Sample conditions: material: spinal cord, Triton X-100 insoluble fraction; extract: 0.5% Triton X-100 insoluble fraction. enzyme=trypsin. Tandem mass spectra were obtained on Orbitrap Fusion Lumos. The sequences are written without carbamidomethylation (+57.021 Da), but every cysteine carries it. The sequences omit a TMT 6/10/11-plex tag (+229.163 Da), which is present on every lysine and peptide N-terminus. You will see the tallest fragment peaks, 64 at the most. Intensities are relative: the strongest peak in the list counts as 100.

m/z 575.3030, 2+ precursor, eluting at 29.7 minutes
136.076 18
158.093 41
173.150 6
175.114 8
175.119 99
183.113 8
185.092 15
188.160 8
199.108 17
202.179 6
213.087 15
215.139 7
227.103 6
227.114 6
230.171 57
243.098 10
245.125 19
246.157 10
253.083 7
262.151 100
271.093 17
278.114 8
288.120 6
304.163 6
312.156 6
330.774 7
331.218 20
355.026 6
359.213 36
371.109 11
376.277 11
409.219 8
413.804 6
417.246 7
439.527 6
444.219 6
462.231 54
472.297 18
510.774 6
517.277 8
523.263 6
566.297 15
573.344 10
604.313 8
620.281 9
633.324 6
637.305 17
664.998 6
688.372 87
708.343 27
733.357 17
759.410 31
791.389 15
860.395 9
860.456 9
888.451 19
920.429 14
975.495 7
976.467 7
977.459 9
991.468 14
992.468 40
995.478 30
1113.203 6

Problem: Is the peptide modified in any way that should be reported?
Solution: Negative.

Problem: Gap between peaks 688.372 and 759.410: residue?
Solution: Spacing 71.038 -> alanine (A), residue mass 71.037.

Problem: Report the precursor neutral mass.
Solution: That works out to 1148.591 Da: (m/z − 1.00728) × 2.

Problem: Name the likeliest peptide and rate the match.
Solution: ELTDAESR
Confidence: almost certain

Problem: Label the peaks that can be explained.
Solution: 262.151 is y2, 175.119 is y1, 688.372 is b4, 230.171 is tag ion, 462.231 is y4, 158.093 is y1-NH3, 359.213 is b1, 759.410 is b5, 331.218 is a1, 888.451 is b6, 245.125 is y2-NH3, 472.297 is b2, 791.389 is y7, 566.297 is prec-H2O²⁺, 573.344 is b3, 860.456 is a6, 215.139 is int(LT), 288.120 is int(TDA), 444.219 is y4-H2O

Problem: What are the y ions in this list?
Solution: y1, y2, y4 and y7.

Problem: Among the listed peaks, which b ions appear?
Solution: b1, b2, b3, b4, b5 and b6.

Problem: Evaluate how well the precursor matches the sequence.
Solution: +3.3 ppm, based on a calculated m/z of 575.3011.